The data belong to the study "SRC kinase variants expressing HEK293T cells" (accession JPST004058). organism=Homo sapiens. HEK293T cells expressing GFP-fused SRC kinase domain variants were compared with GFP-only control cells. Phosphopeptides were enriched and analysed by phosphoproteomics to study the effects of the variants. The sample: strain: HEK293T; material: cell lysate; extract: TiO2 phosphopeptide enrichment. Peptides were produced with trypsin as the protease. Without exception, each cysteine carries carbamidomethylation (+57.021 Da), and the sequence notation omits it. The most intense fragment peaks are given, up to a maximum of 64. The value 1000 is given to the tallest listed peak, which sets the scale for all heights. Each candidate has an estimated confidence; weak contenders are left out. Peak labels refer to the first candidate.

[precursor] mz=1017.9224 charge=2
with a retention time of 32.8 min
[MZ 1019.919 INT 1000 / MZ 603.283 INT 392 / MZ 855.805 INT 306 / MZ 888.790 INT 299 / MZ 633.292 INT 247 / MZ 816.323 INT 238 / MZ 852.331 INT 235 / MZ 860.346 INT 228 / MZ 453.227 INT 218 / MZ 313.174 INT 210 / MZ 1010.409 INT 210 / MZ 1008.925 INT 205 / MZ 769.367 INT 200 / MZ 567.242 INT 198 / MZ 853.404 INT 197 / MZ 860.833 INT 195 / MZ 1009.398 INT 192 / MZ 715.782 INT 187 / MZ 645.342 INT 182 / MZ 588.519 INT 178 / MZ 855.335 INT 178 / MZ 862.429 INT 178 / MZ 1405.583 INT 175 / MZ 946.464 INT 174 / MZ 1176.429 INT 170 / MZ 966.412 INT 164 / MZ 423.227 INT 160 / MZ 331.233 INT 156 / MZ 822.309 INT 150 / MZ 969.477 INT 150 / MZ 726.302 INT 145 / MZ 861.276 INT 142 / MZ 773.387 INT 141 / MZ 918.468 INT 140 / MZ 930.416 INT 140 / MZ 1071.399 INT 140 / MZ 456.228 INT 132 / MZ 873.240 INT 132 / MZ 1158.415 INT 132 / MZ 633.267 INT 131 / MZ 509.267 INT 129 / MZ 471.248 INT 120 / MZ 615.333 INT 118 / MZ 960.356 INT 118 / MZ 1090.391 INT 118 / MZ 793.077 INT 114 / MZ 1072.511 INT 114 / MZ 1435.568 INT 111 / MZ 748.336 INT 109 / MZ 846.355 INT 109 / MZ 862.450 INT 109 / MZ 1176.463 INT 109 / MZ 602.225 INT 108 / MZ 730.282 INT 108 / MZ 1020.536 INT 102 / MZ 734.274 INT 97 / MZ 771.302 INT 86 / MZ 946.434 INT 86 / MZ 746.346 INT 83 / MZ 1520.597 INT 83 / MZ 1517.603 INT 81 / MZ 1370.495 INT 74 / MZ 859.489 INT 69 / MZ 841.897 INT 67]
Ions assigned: y5 603.283 | y7 +NY[+79.9663] 960.356 | y9 +SE 1176.429 | y12 +NNL 1517.603 | y14++ +AM 860.346 | y4-H2O 456.228 | y8-H2O 1071.399 | y9-H2O 1158.415 | prec-H2O++ 1008.925 | prec-NH3++ 1009.398
Top candidate: ALMAMNNLSENY[+79.9663]ENQGR
How sure: 85%
Also possible: ALMAMNNLS[+79.9663]ENYENQGR, probability 5%
The peaks do not settle the modification site.
Modifications: phosphorylation on Y12
Molecular formula: C79H128N25O32PS2
Calculated mass: 2033.8336 Da
Backbone bonds with an ion: 5 of 16
Protein match: Armadillo repeat-containing X-linked protein 2 (ARMCX2, Q7L311)
Position in protein: 448-464
Organism: Homo sapiens
Neutral mass: 2033.830 Da
Order taken from the database: A1-M3, A4-M5, N6-L8, S9-E10, N11-Y12, E13-R17